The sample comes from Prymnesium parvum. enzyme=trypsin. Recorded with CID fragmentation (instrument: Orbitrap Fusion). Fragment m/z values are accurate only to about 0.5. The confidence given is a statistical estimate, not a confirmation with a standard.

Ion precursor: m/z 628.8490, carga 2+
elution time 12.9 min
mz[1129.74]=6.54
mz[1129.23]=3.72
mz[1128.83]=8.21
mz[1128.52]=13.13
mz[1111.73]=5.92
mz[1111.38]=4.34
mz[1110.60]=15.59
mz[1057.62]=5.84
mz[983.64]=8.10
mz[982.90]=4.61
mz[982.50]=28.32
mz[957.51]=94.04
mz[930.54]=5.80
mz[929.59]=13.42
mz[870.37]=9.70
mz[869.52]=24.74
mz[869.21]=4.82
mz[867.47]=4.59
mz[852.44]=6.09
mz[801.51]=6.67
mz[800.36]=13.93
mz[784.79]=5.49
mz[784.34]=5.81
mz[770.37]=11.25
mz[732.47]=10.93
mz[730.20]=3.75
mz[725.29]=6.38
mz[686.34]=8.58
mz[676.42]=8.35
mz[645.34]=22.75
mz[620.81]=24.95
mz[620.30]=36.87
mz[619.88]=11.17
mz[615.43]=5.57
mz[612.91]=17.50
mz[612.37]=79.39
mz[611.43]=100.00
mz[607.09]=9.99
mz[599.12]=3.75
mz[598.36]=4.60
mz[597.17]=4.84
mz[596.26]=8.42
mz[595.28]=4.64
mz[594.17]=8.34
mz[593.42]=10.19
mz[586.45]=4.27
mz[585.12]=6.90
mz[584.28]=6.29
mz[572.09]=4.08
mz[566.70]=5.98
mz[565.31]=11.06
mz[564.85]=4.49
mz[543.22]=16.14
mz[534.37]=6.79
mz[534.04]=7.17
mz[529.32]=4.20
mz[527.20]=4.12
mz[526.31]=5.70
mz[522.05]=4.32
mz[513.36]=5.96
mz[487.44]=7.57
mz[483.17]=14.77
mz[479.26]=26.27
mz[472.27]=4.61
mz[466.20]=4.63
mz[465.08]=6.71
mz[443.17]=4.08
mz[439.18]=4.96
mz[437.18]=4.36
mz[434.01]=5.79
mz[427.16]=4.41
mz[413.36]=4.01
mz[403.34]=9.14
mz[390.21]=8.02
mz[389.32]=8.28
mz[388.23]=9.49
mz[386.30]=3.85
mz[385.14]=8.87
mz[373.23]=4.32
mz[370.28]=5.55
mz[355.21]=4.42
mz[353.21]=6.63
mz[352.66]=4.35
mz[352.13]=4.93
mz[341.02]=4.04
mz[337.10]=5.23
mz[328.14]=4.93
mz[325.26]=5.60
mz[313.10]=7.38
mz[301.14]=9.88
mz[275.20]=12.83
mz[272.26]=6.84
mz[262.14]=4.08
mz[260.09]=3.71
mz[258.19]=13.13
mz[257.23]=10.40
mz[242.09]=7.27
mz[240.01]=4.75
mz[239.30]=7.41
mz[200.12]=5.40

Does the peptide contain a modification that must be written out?
No, none to report.

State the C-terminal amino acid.
Lysine, written K.

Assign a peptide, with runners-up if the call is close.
{"KAQENAQVLQK": "99%"}

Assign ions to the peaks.
y2 at 275.20 | y3 at 388.23 | y4 at 487.44 | y5 at 615.43 | y6 at 686.34 | y7 at 800.36 | y8 at 929.59 | y9 at 1057.62 | y10 at 1128.52 | b2 at 200.12 | b3 at 328.14 | b7 at 770.37 | b8 at 869.52 | b9 at 982.50 | b10 at 1110.60 | y2-H2O at 257.23 | y2-NH3 at 258.19 | y3-H2O at 370.28 | b4-H2O at 439.18 | b8-NH3 at 852.44 | precursor-H2O²⁺ at 620.30 | y7 M+1 at 801.51 | b8 M+1 at 870.37 | y8 M+1 at 930.54

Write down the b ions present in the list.
b2, b3, b7, b8, b9 and b10.

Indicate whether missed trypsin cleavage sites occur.
Cleavage did not occur after K1; the total is 1.

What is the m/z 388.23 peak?
The signal at m/z 388.23 is annotated y3: the last 3 residues (LQK), charge 1+.